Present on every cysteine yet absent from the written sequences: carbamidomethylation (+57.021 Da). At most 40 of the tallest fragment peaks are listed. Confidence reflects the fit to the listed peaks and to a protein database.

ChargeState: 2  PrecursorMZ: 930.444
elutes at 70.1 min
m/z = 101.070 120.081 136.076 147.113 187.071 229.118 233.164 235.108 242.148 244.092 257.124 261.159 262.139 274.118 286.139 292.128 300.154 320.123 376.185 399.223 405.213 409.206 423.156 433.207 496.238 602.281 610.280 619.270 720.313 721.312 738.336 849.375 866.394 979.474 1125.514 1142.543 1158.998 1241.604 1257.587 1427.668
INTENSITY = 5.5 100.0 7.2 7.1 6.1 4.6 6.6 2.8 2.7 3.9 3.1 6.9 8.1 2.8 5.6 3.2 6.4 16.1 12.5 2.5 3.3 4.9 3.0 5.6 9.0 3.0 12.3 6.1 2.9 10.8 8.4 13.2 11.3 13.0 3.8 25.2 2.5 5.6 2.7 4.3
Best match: GDFLDAVYLQQNSFDK - 0.99
Modifications: none
Elemental formula: C84H122N20O28
Monoisotopic mass: 1858.8737 Da
Explained intensity: 94%
Backbone bonds with an ion: 12 of 15
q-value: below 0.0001
Precursor neutral mass: 1858.873 Da
Residues whose order the peaks leave open: G1-F3, D5-A6
Ion assignments:
101.070 Q immonium
120.081 F immonium
136.076 Y immonium
147.113 y1
187.071 internal DA
229.118 internal LD
233.164 internal FL-CO
235.108 internal SF
242.148 internal LQ
257.124 internal QQ
261.159 internal FL
262.139 y2
286.139 internal DAV
292.128 a3
300.154 internal LDA
320.123 b3
376.185 internal DFL
399.223 internal LDAV
405.213 a4
409.206 y3
433.207 b4
496.238 y4
610.280 y5
619.270 b6
721.312 y6-NH3
738.336 y6
849.375 y7-NH3
866.394 y7
979.474 y8
1125.514 y9-NH3
1142.543 y9
1241.604 y10
1427.668 y12

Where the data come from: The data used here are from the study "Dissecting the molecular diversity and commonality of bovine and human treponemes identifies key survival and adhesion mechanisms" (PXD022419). The protein sample was treated with trypsin for digestion. The mass spectrometer was Q Exactive.